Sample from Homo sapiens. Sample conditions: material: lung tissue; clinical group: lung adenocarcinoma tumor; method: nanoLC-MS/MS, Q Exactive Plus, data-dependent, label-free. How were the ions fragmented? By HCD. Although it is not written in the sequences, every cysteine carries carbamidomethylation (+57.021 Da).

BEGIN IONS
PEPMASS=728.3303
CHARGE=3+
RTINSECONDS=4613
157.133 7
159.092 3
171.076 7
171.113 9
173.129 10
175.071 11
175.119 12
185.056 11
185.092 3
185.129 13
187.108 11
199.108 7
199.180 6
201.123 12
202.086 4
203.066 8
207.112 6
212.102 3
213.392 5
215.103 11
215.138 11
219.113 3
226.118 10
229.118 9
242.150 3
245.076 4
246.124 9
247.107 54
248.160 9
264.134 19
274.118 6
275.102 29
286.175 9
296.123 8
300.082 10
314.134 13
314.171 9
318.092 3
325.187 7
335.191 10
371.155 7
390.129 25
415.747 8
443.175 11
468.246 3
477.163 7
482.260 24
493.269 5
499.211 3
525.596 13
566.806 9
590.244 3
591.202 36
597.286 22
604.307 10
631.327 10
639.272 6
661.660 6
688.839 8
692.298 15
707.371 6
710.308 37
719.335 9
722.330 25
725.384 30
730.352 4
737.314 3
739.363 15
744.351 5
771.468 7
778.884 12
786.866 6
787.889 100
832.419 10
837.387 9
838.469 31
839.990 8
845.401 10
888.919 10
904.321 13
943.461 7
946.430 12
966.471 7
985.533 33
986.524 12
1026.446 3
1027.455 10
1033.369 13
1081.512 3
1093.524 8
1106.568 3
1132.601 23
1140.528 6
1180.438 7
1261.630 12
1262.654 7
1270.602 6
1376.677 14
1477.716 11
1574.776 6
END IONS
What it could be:
1. QYN(+0.98)SDPTDEFFLKDFSTK [0.99]
Mods: deamidation on N3 | Elemental formula: C99H139N21O35 | Calculated monoisotopic mass: 2181.9742 Da | Explained intensity: 58% | Protein's organism: Homo sapiens | Order taken from the database: Q1-Y2, T17-K18
Interpreted peaks: y2 (248.160), y3 (335.191), y4 (482.260), y5 (597.286), y6 (725.384), y7 (838.469), y8 (985.533), y8++ (493.269), y9 (1132.601), y9++ (566.806), y10++ (631.327), y11 (1376.677), y11++ (688.839), y12 (1477.716), y12++ (739.363), y13 (1574.776), y13++ (787.889), y14++ (845.401), y15++ (888.919), y16++ (946.430), y3-H2O++ (159.092), y6-H2O (707.371), y12-H2O++ (730.352), y13-H2O++ (778.884), b2-H2O (274.118), b2-NH3 (275.102), b3-NH3 (390.129), b4-NH3 (477.163), b5-H2O (591.202), b9-H2O (1033.369), b10-H2O (1180.438), a2 (264.134), prec-H2O+++ (722.330), internal PT-CO (171.113), internal N(+0.98)S-CO (175.071), internal N(+0.98)S-H2O (185.056), internal PT (199.108), internal N(+0.98)S (203.066), internal DE (245.076), internal DPT-H2O (296.123), internal N(+0.98)SD-H2O (300.082), internal DPT (314.134), internal N(+0.98)SD (318.092), internal PTDE (443.175), internal PTDEF (590.244), internal PTDEFF (737.314)